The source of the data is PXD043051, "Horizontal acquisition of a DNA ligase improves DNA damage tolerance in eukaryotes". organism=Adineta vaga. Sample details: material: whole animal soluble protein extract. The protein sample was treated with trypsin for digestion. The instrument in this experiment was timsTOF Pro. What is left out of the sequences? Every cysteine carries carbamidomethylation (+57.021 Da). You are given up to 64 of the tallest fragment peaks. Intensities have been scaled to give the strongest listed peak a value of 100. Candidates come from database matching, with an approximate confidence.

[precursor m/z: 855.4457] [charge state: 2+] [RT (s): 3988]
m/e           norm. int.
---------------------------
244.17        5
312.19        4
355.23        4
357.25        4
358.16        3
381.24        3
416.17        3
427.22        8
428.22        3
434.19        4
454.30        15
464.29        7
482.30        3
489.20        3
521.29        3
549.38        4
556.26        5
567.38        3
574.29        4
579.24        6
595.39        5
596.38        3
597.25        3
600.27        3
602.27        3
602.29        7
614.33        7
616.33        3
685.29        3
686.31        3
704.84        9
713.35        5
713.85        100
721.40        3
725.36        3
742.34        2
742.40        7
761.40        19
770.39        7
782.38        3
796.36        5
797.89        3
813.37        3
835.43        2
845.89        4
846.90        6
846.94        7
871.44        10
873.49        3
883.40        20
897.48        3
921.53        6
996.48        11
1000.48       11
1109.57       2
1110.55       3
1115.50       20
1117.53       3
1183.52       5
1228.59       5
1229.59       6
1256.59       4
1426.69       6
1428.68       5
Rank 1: LGLPTLDEEQCPLPK, 0.99
Molecular formula: C75H124N18O25S
Intensity explained: 58%
Backbone bonds with an ion: 12 of 14
Precursor neutral mass: 1708.877 Da
Annotated peaks:
244.17,y2
312.19,internal-LPT
357.25,y3
358.16,internal-LDE
381.24,b4
454.30,y4
464.29,b5-H2O
482.30,b5
556.26,internal-PTLDE
567.38,a6
595.39,b6
614.33,y5
704.84,y12-H2O^2
713.85,y12^2
725.36,y6-NH3
742.40,y6
770.39,y13^2
846.94,prec-NH3^2
871.44,y7
1000.48,y8
1115.50,y9
1228.59,y10
1229.59,y10 isotope
1256.59,b11
1426.69,y12